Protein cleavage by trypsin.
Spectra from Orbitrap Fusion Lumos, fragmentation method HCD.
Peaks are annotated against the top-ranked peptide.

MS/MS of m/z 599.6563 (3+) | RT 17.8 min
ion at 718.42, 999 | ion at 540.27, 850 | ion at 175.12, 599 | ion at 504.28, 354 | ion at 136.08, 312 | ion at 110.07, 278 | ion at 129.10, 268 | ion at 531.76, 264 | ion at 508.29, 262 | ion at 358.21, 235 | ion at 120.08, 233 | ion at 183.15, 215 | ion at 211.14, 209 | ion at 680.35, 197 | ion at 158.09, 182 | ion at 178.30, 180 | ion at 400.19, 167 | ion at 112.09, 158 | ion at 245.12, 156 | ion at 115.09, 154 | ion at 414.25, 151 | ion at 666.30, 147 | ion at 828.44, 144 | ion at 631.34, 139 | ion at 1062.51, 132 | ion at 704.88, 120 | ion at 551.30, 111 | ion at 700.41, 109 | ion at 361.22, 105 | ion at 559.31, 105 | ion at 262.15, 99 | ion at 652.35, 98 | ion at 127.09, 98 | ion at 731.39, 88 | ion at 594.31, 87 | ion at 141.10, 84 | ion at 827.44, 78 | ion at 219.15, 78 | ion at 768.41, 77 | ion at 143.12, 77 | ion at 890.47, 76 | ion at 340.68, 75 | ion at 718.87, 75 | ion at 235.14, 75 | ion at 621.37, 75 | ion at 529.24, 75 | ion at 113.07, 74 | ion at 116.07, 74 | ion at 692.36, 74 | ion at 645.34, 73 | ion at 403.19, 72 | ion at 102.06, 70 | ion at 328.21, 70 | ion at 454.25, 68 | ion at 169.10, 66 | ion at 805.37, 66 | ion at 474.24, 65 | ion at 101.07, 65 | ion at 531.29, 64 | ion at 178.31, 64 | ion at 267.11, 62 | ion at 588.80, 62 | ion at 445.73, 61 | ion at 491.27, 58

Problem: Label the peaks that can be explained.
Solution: 175.12 (y1 +R), 262.15 (y2 +S), 361.22 (y3 +V), 508.29 (y4 +F), 621.37 (y5 +I), 718.42 (y6 +P), 890.47 (y8 +GD), 559.31 (y10^2+ +AR), 692.36 (y12^2+ +HE), 414.25 (b4), 551.30 (b5 +H), 680.35 (b6 +E), 340.68 (b6^2+), 454.25 (b8^2+ +AR), 540.27 (b10^2+ +GD), 588.80 (b11^2+ +P), 645.34 (b12^2+ +I), 718.87 (b13^2+ +F), 768.41 (b14^2+ +V), 158.09 (y1-NH3), 245.12 (y2-NH3), 700.41 (y6-H2O), 474.24 (b9-NH3^2+), 1062.51 (b10-NH3), 531.76 (b10-NH3^2+), 652.35 (a6), 183.15 (PI-CO internal), 211.14 (PI internal), 267.11 (HE internal), 358.21 (PIF internal), 400.19 (ARGD internal), 102.06 (immonium E), 110.07 (immonium H), 112.09 (immonium R-NH3), 120.08 (immonium F)

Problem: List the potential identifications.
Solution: SGLRHEARGDPIFVSR - secure, 99%

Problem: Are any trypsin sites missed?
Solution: The chain stayed uncut after R4 and R8, which makes 2.